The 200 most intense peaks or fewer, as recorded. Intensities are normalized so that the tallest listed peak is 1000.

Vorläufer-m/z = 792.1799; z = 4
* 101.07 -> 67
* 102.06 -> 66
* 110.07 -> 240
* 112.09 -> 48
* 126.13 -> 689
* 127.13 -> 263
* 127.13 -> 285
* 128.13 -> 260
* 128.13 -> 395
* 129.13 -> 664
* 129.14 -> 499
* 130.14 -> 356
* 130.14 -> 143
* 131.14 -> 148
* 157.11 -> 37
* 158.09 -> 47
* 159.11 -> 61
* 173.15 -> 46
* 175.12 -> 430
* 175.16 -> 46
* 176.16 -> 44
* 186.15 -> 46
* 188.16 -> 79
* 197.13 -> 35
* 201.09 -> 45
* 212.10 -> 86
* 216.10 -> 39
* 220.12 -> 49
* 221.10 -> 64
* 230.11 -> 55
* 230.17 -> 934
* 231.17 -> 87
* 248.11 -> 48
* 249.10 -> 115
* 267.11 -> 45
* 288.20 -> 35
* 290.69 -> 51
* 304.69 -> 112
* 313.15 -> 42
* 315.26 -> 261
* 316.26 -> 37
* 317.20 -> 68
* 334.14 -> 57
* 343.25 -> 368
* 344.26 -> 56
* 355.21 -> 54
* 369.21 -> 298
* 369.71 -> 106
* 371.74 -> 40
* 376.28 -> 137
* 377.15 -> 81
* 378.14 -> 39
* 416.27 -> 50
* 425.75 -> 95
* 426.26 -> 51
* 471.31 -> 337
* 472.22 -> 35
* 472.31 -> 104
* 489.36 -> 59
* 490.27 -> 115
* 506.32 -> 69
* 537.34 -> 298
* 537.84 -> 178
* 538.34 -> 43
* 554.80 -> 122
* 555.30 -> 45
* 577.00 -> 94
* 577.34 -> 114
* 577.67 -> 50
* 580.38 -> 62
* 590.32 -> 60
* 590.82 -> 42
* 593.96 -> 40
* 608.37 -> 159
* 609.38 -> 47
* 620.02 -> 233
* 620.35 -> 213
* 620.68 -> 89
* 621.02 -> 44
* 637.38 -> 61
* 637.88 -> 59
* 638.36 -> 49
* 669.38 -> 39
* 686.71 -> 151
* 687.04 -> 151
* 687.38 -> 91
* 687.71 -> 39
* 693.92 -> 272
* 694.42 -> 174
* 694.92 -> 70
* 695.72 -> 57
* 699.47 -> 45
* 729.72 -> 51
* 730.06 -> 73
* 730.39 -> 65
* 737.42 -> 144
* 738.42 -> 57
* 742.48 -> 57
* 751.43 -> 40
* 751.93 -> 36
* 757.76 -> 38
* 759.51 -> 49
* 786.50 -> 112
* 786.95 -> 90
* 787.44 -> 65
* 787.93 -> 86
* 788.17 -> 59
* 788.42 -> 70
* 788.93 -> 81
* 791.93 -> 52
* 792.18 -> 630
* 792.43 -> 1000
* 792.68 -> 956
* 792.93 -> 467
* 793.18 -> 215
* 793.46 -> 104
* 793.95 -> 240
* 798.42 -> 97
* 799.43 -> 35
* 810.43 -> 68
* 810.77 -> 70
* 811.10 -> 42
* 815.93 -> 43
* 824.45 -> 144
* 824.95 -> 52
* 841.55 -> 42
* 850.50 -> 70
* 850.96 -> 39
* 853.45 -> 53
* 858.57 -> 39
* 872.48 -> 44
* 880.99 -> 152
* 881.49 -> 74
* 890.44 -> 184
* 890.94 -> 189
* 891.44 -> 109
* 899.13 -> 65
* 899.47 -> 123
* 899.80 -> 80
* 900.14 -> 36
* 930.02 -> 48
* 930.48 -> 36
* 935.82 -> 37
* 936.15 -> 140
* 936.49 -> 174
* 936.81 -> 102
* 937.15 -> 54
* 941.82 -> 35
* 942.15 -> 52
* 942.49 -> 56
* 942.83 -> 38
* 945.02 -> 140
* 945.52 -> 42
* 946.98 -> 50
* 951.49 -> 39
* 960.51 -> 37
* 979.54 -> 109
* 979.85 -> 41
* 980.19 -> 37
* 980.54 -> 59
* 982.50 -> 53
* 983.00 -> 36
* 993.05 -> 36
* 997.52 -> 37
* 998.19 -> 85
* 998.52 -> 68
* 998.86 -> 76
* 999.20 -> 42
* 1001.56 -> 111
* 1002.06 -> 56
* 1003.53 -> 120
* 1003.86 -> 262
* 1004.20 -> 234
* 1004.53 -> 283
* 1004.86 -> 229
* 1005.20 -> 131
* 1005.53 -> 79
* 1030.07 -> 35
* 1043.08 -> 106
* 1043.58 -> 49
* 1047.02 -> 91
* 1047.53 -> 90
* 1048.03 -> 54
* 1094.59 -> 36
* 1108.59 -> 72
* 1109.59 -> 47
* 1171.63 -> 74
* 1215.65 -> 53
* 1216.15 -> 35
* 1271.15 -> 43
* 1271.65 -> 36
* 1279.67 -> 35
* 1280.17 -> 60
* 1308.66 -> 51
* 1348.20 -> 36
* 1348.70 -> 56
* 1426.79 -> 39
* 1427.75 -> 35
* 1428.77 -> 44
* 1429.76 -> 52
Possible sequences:
#1 (tmt)-IQHELEEAEERADIAESQVNK(tmt)LR (50%)
#2 (tmt)-LQHELEEAEERADIAESQVNK(tmt)LR (50%)
I/L variants: identical fragment masses.
Peak identities, assuming the first:
y1 175.12
y2 288.20
y4 759.51
y5 858.57
y7 2+ 537.34
y9 2+ 637.38
y10 2+ 693.92
y11 2+ 751.43
y12 2+ 786.95
y13 3+ 577.00
y14 3+ 620.02
y16 3+ 686.71
y17 3+ 729.72
y19 3+ 810.43
y20 2+ 1279.67
y20 3+ 853.45
y21 2+ 1348.20
y21 3+ 899.13
y22 3+ 941.82
b1 343.25
b2 471.31
b3 608.37
b3 2+ 304.69
b4 737.42
b4 2+ 369.21
b5 850.50
b5 2+ 425.75
b6 979.54
b6 2+ 490.27
b7 1108.59
b7 2+ 554.80
b8 2+ 590.32
b9 1308.66
b13 2+ 890.44
b13 3+ 593.96
b14 2+ 946.98
b15 2+ 982.50
b16 2+ 1047.02
y1-H2O 157.11
y1-NH3 158.09
y4-NH3 742.48
y4-NH3 2+ 371.74
y5-NH3 841.55
y20-NH3 2+ 1271.15
a1 315.26
a3 580.38
precursor-NH3 4+ 787.93
precursor 4+ 792.18
int(EA) 201.09
int(SQ) 216.10
int(HE-H2O) 249.10
int(HE) 267.11
int(ERAD) 472.22
imm(Q) 101.07
imm(E) 102.06
imm(H) 110.07
imm(R-NH3) 112.09
intact tag 230.17
tag reporter 126.13
tag reporter 127.13
tag reporter 127.13
tag reporter 128.13
tag reporter 128.13
tag reporter 129.13
tag reporter 129.14
tag reporter 130.14
tag reporter 130.14
tag reporter 131.14
intact tag 13C 231.17
a1 13C 316.26
b1 13C 344.26
b4 2+ 13C 369.71
b5 2+ 13C 426.26
b2 13C 472.31
y7 2+ 13C 537.84
y7 2+ 13C2 538.34
b7 2+ 13C 555.30
y13 3+ 13C 577.34
y13 3+ 13C2 577.67
b8 2+ 13C 590.82
b3 13C 609.38
y14 3+ 13C 620.35
y14 3+ 13C2 620.68
y14 3+ 13C3 621.02
y9 2+ 13C 637.88
y16 3+ 13C 687.04
y16 3+ 13C2 687.38
y16 3+ 13C3 687.71
y10 2+ 13C 694.42
y10 2+ 13C2 694.92
y17 3+ 13C 730.06
y17 3+ 13C2 730.39
b4 13C 738.42
y11 2+ 13C 751.93
precursor-NH3 4+ 13C 788.17
precursor-NH3 4+ 13C2 788.42
precursor 4+ 13C 792.43
precursor 4+ 13C2 792.68
precursor 4+ 13C3 792.93
y19 3+ 13C 810.77
y19 3+ 13C2 811.10
b13 2+ 13C 890.94
b13 2+ 13C2 891.44
y21 3+ 13C 899.47
y21 3+ 13C2 899.80
y21 3+ 13C3 900.14
y22 3+ 13C 942.15
y22 3+ 13C2 942.49
y22 3+ 13C3 942.83
b6 13C 980.54
b15 2+ 13C 983.00
b16 2+ 13C 1047.53
b16 2+ 13C2 1048.03
b7 13C 1109.59
y20-NH3 2+ 13C 1271.65
y20 2+ 13C 1280.17
y21 2+ 13C 1348.70

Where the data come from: Source organism: Mus musculus. Experimental condition: strain: C57BL/6 background; material: tibialis anterior muscle; health: mixed: healthy and Duchenne muscular dystrophy models; time: 16 weeks of age; multiplexed genotypes: wild type, mdx, mdx52 (3 mice each); fraction: IEF fraction 57. enzyme=trypsin. Fragmentation: HCD; instrument: Q Exactive.